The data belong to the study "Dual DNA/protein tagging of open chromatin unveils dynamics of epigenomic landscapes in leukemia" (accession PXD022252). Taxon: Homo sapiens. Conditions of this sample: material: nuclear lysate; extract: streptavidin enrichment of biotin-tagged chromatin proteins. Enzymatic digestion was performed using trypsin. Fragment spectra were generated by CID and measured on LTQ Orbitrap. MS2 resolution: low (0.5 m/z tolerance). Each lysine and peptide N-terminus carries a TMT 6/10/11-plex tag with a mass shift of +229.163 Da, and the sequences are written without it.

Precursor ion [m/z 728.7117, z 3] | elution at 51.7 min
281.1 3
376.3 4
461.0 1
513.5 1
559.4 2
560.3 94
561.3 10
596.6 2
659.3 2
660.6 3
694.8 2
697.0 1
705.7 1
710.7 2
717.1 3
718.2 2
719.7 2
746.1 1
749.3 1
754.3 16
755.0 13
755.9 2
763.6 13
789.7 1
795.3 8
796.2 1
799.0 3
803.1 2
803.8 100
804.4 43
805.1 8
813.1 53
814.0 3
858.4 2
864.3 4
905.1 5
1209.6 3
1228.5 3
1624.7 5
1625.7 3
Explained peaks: 803.8 = b13-18^2 | 560.3 = y3 | 813.1 = b13^2 | 754.3 = b12-18^2 | 763.6 = b12^2 | 561.3 = y3+i | 1624.7 = b13 | 905.1 = b15^2 | 376.3 = y1 | 864.3 = b6 | 1209.6 = b9 | 1625.7 = b13+i | 660.6 = y10^2 | 710.7 = b11-18^2
Suggested sequence: AFN(deam)SVDPTFDNSVPSK
Confidence: 85%
Mods: deamidation on N3
Formula: C92[13C]8H152N20[15N]2O32
Monoisotopic mass: 2183.1152 Da
Precursor mass error: -0.9 ppm
Share of listed intensity explained: 73%
Bond coverage: 5 of 15
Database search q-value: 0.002
From protein: DnaJ homolog subfamily C member 2 (DNAJC2, Q99543)
Position in protein: 156-171
Residues whose order the peaks leave open: A1-D6, P7-F9, D10-S12, P14-S15